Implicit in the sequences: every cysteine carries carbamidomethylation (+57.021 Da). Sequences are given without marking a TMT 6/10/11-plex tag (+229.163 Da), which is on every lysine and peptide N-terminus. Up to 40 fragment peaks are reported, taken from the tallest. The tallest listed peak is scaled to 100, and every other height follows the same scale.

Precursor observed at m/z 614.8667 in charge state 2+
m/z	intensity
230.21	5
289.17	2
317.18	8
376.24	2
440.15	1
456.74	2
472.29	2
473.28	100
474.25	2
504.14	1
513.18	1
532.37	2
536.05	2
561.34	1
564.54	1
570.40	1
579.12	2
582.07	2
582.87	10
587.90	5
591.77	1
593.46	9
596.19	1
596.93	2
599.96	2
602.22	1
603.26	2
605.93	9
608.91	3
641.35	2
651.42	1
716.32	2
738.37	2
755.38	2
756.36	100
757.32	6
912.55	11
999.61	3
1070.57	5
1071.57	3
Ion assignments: y1 (376.24) | y2 or b3 (473.28) | precursor-H2O²⁺ (605.93) | y5 (756.36) | y5 M+1 (757.32)
Potential peptides:
1. GVSPADPK (70%)
2. PRSADPK (20%)
The evidence is split between these peptides.
Observed mass: 1227.719 Da

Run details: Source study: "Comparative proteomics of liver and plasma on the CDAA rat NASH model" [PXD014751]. The sample material stems from Rattus norvegicus. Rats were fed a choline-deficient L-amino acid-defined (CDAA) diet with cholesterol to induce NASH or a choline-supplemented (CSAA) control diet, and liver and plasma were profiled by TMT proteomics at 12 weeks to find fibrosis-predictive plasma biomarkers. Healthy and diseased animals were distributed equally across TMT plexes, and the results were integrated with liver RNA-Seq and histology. Sample conditions: strain: Han Wistar (RjHan:WI); time: 12 weeks on diet; diet: CDAA and CSAA animals mixed in one TMT plex. Peptides were produced with trypsin as the protease. Data were collected with CID fragmentation on Orbitrap Fusion Lumos. Fragment tolerance: 0.5 m/z.